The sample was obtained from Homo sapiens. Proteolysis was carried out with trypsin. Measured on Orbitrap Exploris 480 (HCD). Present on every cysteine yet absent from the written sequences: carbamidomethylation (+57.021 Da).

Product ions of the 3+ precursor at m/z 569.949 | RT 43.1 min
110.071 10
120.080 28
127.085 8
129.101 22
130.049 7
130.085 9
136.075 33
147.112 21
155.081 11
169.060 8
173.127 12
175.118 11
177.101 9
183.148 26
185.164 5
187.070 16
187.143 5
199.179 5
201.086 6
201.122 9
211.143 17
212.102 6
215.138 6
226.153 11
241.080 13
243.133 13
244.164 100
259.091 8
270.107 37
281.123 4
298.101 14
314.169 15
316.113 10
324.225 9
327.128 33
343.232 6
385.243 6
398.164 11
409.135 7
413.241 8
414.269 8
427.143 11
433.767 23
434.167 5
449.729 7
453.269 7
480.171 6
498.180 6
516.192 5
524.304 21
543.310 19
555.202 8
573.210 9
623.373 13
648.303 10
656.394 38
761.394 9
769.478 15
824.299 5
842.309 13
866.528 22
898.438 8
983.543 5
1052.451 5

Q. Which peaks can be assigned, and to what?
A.
m/z 147.112: y1 +K
m/z 244.164: y2 +P
m/z 343.232: y3 +V
m/z 414.269: y4 +A
m/z 543.310: y5 +E
m/z 656.394: y6 +L
m/z 769.478: y7 +L
m/z 385.243: y7++
m/z 866.528: y8 +P
m/z 433.767: y8++
m/z 761.394: y15++
m/z 187.070: b2 +EG
m/z 316.113: b3 +E
m/z 516.192: b5 +EA
m/z 573.210: b6 +G
m/z 842.309: b9 +PGD
m/z 1052.451: b11 +PL
m/z 129.101: y1-H2O
m/z 130.085: y1-NH3
m/z 226.153: y2-H2O
m/z 169.060: b2-H2O
m/z 298.101: b3-H2O
m/z 427.143: b4-H2O
m/z 498.180: b5-H2O
m/z 555.202: b6-H2O
m/z 824.299: b9-H2O
m/z 127.085: internal GP-CO
m/z 155.081: internal GP
m/z 183.148: internal PL-CO
m/z 201.086: internal EA
m/z 211.143: internal PL
m/z 212.102: internal GPG
m/z 215.138: internal LE-CO
m/z 241.080: internal EE-H2O
m/z 243.133: internal LE
m/z 259.091: internal EE
m/z 270.107: internal PGD
m/z 314.169: internal LEA
m/z 324.225: internal PLL
m/z 327.128: internal GPGD
m/z 413.241: internal LEAV
m/z 453.269: internal PLLE
m/z 524.304: internal PLLEA
m/z 623.373: internal PLLEAV

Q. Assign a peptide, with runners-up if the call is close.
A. EGEEAGPGDPLLEAVPK
Chance of being right: 0.99
Next best: none found

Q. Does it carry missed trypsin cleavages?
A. Zero.

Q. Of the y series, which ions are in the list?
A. y1, y2, y3, y4, y5, y6, y7, y8 and y15.